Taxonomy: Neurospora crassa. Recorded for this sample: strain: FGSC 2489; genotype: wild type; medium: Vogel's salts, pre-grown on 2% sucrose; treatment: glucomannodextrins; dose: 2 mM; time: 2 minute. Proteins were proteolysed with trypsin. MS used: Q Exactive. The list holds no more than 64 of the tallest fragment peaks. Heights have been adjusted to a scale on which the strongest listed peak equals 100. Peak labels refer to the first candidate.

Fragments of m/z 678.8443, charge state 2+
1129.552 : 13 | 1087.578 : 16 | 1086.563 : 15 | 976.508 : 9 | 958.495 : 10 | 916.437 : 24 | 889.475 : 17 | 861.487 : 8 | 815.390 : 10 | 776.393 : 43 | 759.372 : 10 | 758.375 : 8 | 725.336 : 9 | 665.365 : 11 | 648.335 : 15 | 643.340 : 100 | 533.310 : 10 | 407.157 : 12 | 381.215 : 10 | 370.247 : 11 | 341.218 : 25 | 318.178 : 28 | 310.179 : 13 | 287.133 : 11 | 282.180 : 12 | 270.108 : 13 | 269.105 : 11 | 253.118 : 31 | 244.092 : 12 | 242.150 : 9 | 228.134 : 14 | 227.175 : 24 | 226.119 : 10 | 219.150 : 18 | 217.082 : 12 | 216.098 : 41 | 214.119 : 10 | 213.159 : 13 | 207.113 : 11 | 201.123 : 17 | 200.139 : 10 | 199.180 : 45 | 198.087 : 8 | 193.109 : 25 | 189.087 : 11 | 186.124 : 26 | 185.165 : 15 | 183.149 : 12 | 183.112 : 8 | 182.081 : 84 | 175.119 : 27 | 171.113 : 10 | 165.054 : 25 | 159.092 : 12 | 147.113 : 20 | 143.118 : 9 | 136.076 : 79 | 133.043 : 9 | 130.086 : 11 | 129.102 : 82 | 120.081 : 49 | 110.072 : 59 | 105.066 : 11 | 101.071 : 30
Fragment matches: immonium Q at 101.071; immonium Y at 136.076; y1 at 182.081; b2-NH3 at 183.112; b2 at 200.139; AGL internal at 242.150; y2 at 253.118; SQA internal at 287.133; b4 at 370.247; YDQ internal at 407.157; b5 at 533.310; b6 at 648.335; b7-H2O at 758.375; b7-NH3 at 759.372; b7 at 776.393; a8 at 861.487; b8 at 889.475; b9-H2O at 958.495; b9 at 976.508; b10-H2O at 1086.563
Sequence: KAGLYDQISQAY
P(correct): 99%
Chemical formula: C61H93N15O20
Matched intensity: 31%
Protein: GMP synthase [glutamine-hydrolyzing] (gua-3, Q7S4T9)
Location: 455-466
Cleavage: one end was not made by the enzyme